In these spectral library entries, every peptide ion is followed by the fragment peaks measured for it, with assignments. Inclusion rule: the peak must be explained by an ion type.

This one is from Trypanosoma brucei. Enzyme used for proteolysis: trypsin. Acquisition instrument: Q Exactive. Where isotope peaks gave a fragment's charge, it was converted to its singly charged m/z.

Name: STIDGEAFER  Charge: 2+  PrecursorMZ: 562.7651
102.056 / 6.6 "immonium E"
120.081 / 37.1 "immonium F"
158.093 / 8.4 "y1-NH3"
161.092 / 24.7 "a2"
171.077 / 10.5 "b2-H2O"
175.119 / 38.1 "y1"
189.087 / 26.4 "b2"
284.161 / 9.2 "b3-H2O"
287.138 / 6.1 "y2-NH3"
451.235 / 5.3 "y3"
522.270 / 25.2 "y4"
708.331 / 76.6 "y6"
823.360 / 100.0 "y7"
936.443 / 40.5 "y8"
Chance of being right: 99%

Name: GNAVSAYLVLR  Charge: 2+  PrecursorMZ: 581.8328
136.076 / 8.3 "immonium Y"
143.118 / 5.9 "AV-CO internal"
155.045 / 5.3 "b2-NH3"
158.092 / 2.7 "y1-NH3"
171.113 / 2.6 "AV internal"
172.072 / 37.1 "b2"
175.119 / 16.4 "y1"
185.165 / 6.2 "LV-CO internal"
213.160 / 2.4 "LV internal"
215.114 / 2.3 "a3"
225.099 / 2.0 "b3-H2O"
226.083 / 2.4 "b3-NH3"
243.109 / 36.4 "b3"
288.203 / 5.5 "y2"
314.182 / 2.7 "a4"
322.142 / 3.7 "SAY internal"
342.178 / 2.3 "b4"
435.224 / 3.1 "SAYL internal"
500.356 / 6.7 "y4"
663.421 / 15.6 "y5"
734.458 / 14.5 "y6"
821.489 / 100.0 "y7"
920.557 / 23.4 "y8"
991.593 / 9.6 "y9"
Chance of being right: 99%

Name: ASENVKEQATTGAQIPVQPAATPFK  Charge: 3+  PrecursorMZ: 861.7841
101.071 / 8.7 "immonium Q"
102.055 / 2.2 "immonium E"
120.081 / 6.0 "immonium F"
129.066 / 2.1 "GA internal"
129.102 / 7.7 "y1-H2O"
147.113 / 3.5 "y1"
159.077 / 3.7 "b2"
169.134 / 5.7 "PV-CO internal"
197.129 / 6.1 "PV internal"
200.103 / 2.3 "QA internal"
257.125 / 2.1 "GAQ internal"
325.186 / 14.6 "PVQ internal"
391.235 / 8.7 "y3"
492.282 / 4.5 "y4"
501.236 / 7.4 "b5"
528.306 / 6.9 "y10^2"
635.304 / 4.9 "b13-H2O^2"
644.312 / 2.0 "b13^2"
708.340 / 2.1 "b14^2"
731.411 / 35.5 "y7"
841.452 / 2.9 "y8-H2O"
842.432 / 2.9 "y8-NH3"
859.468 / 1.9 "y8"
886.430 / 2.1 "b8"
1055.590 / 100.0 "y10"
1141.542 / 5.5 "b11-H2O"
1168.663 / 2.8 "y11"
1198.561 / 7.7 "b12-H2O"
1415.657 / 2.0 "b14"
Chance of being right: 99%

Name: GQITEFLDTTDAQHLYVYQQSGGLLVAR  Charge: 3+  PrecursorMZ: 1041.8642
101.072 / 4.0 "immonium Q"
110.072 / 4.5 "immonium H"
120.081 / 10.2 "immonium F"
136.076 / 11.6 "immonium Y"
169.061 / 18.9 "b2-NH3"
175.119 / 14.1 "y1"
186.088 / 100.0 "b2"
197.129 / 10.9 "IT-H2O internal"
215.139 / 10.7 "IT internal"
231.098 / 8.3 "TE internal"
246.157 / 6.2 "y2"
299.172 / 19.9 "b3"
378.167 / 5.2 "TEF internal"
382.210 / 4.3 "b4-H2O"
400.219 / 7.4 "b4"
458.310 / 2.9 "y4"
511.253 / 4.1 "b5-H2O"
658.316 / 3.7 "b6-H2O"
676.340 / 3.3 "b6"
685.442 / 4.3 "y7"
772.463 / 14.3 "y8"
852.450 / 7.2 "y15^2"
900.522 / 13.1 "y9"
1028.578 / 9.4 "y10"
1110.574 / 7.7 "y20^2"
1159.566 / 2.6 "y21-NH3^2"
1168.076 / 24.1 "y21^2"
1191.647 / 25.7 "y11"
1224.635 / 20.1 "y22^2"
1354.150 / 7.3 "y24-NH3^2"
1404.677 / 2.6 "y25-NH3^2"
1453.781 / 19.7 "y13"
1469.729 / 3.7 "y26^2"
1566.842 / 4.0 "y14"
1703.913 / 4.1 "y15"
2448.214 / 16.8 "y22"
2595.288 / 36.7 "y23"
2825.394 / 39.6 "y25"
Chance of being right: 99%

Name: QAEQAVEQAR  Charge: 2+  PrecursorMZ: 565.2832
101.071 / 32.8 "a1"
102.056 / 38.0 "immonium E"
158.091 / 3.9 "y1-NH3"
172.108 / 33.0 "a2"
175.119 / 34.3 "y1"
182.093 / 41.5 "b2-H2O"
183.076 / 11.4 "b2-NH3"
200.103 / 31.6 "b2"
240.098 / 21.1 "EQ-H2O internal"
246.158 / 4.2 "y2"
258.107 / 6.1 "EQ internal"
311.135 / 29.3 "b3-H2O"
312.117 / 12.4 "b3-NH3"
329.145 / 22.3 "b3"
374.214 / 20.8 "y3"
392.210 / 7.0 "y7-H2O^2"
439.192 / 4.6 "b4-H2O"
440.178 / 23.4 "b4-NH3"
503.257 / 67.7 "y4"
511.218 / 9.3 "b5-NH3"
602.326 / 60.9 "y5"
673.363 / 100.0 "y6"
784.393 / 11.5 "y7-NH3"
801.422 / 51.8 "y7"
930.465 / 71.5 "y8"
Chance of being right: 99%